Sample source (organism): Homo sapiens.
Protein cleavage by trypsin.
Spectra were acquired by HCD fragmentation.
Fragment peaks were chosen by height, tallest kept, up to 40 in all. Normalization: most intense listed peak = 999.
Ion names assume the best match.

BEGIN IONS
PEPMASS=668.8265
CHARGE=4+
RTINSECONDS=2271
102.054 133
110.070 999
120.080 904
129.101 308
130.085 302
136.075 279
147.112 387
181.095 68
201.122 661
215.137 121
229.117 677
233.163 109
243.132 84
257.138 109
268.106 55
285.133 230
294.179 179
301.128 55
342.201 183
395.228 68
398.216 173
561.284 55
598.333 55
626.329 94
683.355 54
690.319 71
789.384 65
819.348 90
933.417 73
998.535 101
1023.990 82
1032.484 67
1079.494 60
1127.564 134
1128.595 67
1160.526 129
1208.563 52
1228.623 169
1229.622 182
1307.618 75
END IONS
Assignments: 147.112 y1 +K; 294.179 y2 +F; 395.228 y3 +T; 998.535 y8; 1127.564 y9 +E; 1228.623 y10 +T; 683.355 y11 2+ +H; 1023.990 y17 2+; 229.117 b2 +VE; 342.201 b3 +L; 626.329 b5 +FH; 789.384 b6 +Y; 1032.484 b8 +QD; 1160.526 b10 +GA; 1307.618 b11 +F; 129.101 y1-H2O; 130.085 y1-NH3; 201.122 a2; 598.333 a5; 215.137 internal EL-CO; 243.132 internal EL; 257.138 internal FH-CO; 285.133 internal FH; 301.128 internal HY; 398.216 internal LFH; 102.054 immonium E; 110.070 immonium H; 120.080 immonium F; 136.075 immonium Y; 1229.622 y10 13C
Putative peptide: VELFHYQDGAFHTEYNRAVTFK (99%)
Mass error: -1.9 ppm
Intensity explained: 91%
Cleavages seen: 13 of 21
From protein: Protein disulfide-isomerase A5 (PDIA5, Q14554)
Neutral mass: 2671.277 Da
Stretches of unproven order: V1-E2, F4-H5, Q7-D8, G9-A10, Y15-V19